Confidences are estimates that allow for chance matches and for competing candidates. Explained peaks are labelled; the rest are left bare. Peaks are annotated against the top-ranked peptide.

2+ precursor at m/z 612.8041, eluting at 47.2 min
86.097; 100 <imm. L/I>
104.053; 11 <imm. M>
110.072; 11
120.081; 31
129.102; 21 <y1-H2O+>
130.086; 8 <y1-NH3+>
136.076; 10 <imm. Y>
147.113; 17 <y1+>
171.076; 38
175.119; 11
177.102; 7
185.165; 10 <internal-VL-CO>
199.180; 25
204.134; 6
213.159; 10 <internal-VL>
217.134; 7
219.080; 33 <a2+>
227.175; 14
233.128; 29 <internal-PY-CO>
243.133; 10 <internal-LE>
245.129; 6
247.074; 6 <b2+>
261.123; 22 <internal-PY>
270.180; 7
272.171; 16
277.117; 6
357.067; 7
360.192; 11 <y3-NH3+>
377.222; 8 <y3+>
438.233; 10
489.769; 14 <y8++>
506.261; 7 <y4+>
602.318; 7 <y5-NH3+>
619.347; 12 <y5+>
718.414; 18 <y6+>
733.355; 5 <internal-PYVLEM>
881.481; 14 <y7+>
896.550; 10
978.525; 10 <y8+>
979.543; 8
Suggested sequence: DMPYVLEMVK (99%)
Modifications: none
Theoretical neutral mass: 1223.5930 Da
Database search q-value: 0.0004

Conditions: Protein digestion was performed with trypsin. Measurements were performed with Q Exactive as the instrument.